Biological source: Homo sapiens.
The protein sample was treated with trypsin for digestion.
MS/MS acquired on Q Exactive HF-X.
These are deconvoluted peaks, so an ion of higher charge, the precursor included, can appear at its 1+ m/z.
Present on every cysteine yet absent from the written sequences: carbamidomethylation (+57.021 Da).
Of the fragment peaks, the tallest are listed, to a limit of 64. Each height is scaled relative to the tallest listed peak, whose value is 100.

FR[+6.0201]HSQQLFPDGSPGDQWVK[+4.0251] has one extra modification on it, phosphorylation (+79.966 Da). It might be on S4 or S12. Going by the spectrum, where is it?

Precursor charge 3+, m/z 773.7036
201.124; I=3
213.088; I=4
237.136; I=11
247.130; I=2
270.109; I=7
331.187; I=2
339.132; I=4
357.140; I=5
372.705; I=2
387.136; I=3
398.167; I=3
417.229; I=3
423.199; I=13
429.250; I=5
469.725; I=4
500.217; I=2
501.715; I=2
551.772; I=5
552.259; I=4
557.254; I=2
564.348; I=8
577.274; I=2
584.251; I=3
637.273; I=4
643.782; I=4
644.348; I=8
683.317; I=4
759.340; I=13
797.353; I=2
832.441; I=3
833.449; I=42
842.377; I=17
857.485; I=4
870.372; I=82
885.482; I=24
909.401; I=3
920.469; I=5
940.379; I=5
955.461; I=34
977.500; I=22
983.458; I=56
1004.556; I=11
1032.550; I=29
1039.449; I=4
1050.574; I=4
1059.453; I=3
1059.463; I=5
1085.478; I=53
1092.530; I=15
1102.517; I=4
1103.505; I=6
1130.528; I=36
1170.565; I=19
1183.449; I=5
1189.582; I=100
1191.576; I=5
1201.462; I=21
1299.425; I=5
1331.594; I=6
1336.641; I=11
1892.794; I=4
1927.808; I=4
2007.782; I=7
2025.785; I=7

Site: S4. Peptide: FR[+6.0201]HS[+79.9663]QQLFPDGSPGDQWVK[+4.0251]. Modification at S4 explains b6 at 870.372, b7 at 983.458 and y11 at 1189.582; modification at S12 does not.

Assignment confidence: almost certain
Fragment annotation: y11 1189.58, b6 870.37, b7 983.46, y7 833.45, b8 1130.53, a7 955.46, b8-H3PO4 1032.55, b7-H3PO4 885.48, y9 977.50, a6 842.38, y10 1092.53, y12 1336.64, y4 564.35, internal-PDG 270.11, y8 920.47, b3-H2O 429.25, internal-PDGS 357.14, internal-PD 213.09, internal-PGDQWV 683.32, y7^2 417.23, internal-PGDQW 584.25, internal-PGDQ 398.17, y5-H2O^2 331.19, b8-NH3^2 557.25